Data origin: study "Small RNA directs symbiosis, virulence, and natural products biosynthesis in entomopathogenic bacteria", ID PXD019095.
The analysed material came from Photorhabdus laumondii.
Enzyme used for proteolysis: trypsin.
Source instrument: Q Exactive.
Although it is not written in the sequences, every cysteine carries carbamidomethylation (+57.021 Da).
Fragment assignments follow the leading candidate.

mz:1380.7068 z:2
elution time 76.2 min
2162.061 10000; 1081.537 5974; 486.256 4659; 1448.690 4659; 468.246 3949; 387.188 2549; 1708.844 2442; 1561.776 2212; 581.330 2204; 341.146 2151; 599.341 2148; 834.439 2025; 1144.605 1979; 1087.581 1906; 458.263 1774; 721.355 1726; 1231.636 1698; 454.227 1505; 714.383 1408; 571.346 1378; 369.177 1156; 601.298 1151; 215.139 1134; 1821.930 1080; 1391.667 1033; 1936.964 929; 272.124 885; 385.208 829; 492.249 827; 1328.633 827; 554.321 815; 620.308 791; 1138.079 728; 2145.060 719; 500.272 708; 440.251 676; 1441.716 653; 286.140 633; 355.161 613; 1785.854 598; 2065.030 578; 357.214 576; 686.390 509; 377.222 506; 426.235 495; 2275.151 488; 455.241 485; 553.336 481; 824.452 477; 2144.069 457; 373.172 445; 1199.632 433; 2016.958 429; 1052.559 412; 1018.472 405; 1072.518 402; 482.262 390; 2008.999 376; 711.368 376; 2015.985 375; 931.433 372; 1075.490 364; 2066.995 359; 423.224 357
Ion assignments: 377.222 = y(3)+ +MVK | 492.249 = y(4)+ +D | 620.308 = y(5)+ +Q | 721.355 = y(6)+ +T | 834.439 = y(7)+ +L | 1087.581 = y(10)+ +PGV | 1144.605 = y(11)+ +G | 1231.636 = y(12)+ +S | 1391.667 = y(13)+ +C | 1448.690 = y(14)+ +G | 1561.776 = y(15)+ +L | 1708.844 = y(16)+ +F | 1821.930 = y(17)+ +I | 1936.964 = y(18)+ +D | 2162.061 = y(21)+ +PGA | 1081.537 = y(21)++ | 2275.151 = y(22)+ +I | 1138.079 = y(22)++ | 215.139 = b(2)+ +TL | 387.188 = b(4)+ +GD | 486.256 = b(5)+ +V | 599.341 = b(6)+ +I | 824.452 = b(9)+ +PGA | 1052.559 = b(11)+ +DI | 1199.632 = b(12)+ +F | 2144.069 = y(21)-H2O+ | 369.177 = b(4)-H2O+ | 468.246 = b(5)-H2O+ | 581.330 = b(6)-H2O+ | 458.263 = a(5)+ | 571.346 = a(6)+ | 272.124 = int(GDV) | 286.140 = int(LGD) | 341.146 = int(PGAD) | 385.208 = int(LGDV) | 454.227 = int(PGADI) | 601.298 = int(PGADIF) | 2145.060 = y(21)-H2O+ isotope
Proposed peptides:
- TLGDVIPGADIFLGCSGPGVLTQDMVK, high
Modified residues: only the fixed ones
Chemical formula: C121H198N30O39S2
Theoretical neutral mass: 2759.3874 Da
Precursor error: +4.2 ppm
Matched intensity: 84%
Cleavages seen: 18 of 26
Species: Photorhabdus laumondii
Measured neutral mass: 2759.399 Da
Order taken from the database: T1-L2, G3-D4, P7-A9, P18-V20, M25-K27